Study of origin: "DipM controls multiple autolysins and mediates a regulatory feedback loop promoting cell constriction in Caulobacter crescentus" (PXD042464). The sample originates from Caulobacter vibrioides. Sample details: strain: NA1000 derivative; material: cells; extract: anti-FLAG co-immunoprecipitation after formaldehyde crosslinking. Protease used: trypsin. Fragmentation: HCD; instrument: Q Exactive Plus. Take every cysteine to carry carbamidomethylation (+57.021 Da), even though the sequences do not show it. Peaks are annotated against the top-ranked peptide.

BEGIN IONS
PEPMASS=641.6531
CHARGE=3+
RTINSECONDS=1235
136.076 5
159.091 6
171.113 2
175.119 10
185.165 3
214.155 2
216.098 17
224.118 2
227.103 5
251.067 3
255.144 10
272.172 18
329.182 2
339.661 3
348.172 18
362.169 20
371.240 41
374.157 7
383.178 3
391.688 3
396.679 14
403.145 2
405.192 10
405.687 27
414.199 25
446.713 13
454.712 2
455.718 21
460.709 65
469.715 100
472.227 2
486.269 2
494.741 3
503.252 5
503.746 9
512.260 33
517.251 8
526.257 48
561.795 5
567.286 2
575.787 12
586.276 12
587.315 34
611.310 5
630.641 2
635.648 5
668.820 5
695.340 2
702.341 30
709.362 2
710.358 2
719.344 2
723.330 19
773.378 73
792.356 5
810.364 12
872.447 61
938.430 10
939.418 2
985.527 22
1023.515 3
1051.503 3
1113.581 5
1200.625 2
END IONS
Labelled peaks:
175.119  y(1)
272.172  y(2)
371.240  y(3)
486.269  y(4)
587.315  y(5)
702.341  y(6)
773.378  y(7)
872.447  y(8)
985.527  y(9)
1113.581  y(10)
1200.625  y(11)
586.276  b(4)
723.330  b(5)
362.169  b(5)²⁺
810.364  b(6)
405.687  b(6)²⁺
938.430  b(7)
469.715  b(7)²⁺
1051.503  b(8)
526.257  b(8)²⁺
575.787  b(9)²⁺
611.310  b(10)²⁺
668.820  b(11)²⁺
719.344  b(12)²⁺
255.144  y(2)-NH3
792.356  b(6)-H2O
396.679  b(6)-H2O²⁺
460.709  b(7)-H2O²⁺
517.251  b(8)-H2O²⁺
695.340  a(5)
1023.515  a(8)
635.648  p-H2O³⁺
171.113  VA internal
216.098  SQ internal
329.182  SQI internal
403.145  ADTD internal
159.091  imm. W
Plausible peptides:
#1 WRNEHSQIVADTDVPR	0.99
Formula: C82H127N27O27 | Bond coverage: 12 of 15 | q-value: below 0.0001 | Taxon: Caulobacter vibrioides